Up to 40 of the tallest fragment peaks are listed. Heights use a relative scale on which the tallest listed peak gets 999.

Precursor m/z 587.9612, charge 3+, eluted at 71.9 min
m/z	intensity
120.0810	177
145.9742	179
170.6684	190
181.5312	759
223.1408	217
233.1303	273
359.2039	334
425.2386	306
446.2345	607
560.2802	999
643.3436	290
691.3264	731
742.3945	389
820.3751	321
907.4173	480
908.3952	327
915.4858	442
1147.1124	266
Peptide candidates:
1. TGLEELVLSEMNSPSR | fairly confident
Mods: none | Chemical formula: C73H124N20O28S | Error: +0.2 ppm | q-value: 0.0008 | Protein: GRIP1-associated protein 1 (Gripap1, Q8VD04) | Species: Mus musculus | Precursor neutral mass: 1760.862 Da | Order not shown by the fragments: T1-V7, L8-S9, P14-R16
Peak annotations:
359.2039  y3+
446.2345  y4+
560.2802  y5+
691.3264  y6+
742.3945  b7+
820.3751  y7+

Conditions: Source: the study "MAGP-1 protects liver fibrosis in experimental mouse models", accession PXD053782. In terms of species, the sample is from Mus musculus. Sample conditions: material: liver extracellular matrix scaffold; genotype: wild type (Mfap2+/+ littermate); treatment: carbon tetrachloride (CCl4) injection; time: 8 weeks of CCl4; extract: decellularized insoluble matrix, in-solution digest. The proteins had been digested by trypsin. Mass spectrometer: LTQ Orbitrap Elite. Fragmentation method: HCD.